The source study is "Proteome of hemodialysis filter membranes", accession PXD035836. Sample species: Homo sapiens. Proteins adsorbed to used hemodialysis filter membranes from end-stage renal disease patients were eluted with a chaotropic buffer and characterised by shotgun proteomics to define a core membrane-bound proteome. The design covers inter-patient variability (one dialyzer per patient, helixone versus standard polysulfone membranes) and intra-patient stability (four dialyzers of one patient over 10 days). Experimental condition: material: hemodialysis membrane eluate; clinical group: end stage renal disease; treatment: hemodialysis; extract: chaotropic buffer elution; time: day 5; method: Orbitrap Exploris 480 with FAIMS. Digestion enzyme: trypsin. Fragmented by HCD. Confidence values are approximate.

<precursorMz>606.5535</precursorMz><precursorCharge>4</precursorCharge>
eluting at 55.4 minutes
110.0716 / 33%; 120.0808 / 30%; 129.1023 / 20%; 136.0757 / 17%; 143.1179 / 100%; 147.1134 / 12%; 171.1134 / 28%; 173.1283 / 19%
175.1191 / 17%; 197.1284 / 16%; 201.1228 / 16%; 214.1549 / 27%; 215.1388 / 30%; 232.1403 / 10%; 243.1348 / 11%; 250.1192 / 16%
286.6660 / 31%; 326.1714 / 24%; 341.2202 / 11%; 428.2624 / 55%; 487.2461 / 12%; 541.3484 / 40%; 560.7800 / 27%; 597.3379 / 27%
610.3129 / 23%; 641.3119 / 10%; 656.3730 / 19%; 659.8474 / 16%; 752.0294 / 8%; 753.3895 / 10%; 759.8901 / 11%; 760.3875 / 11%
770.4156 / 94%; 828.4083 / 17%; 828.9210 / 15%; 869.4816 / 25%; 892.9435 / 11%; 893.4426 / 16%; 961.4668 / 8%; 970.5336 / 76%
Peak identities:
y1 175.1191
y5^2 286.6660
y9^2 487.2461
y10^2 560.7800
y11^2 610.3129
y12^2 659.8474
y14^2 759.8901
y15^2 828.4083
y16^2 892.9435
y17^2 961.4668
y17^3 641.3119
b2 171.1134
a2 143.1179
immonium H 110.0716
immonium F 120.0808
y14^2 isotope 760.3875
y16^2 isotope 893.4426
Likeliest peptide: GISPFHEHAEVVFTANDSGPRR, almost certain
Elemental formula: C106H159N33O33
Calculated mass: 2422.1778 Da
Precursor error: +2.9 ppm
Matched intensity: 40%
Peptide ends: one end was not made by the enzyme
Order not shown by the fragments: G1-I2, S3-F5, A9-E10, T14-D17, S18-R21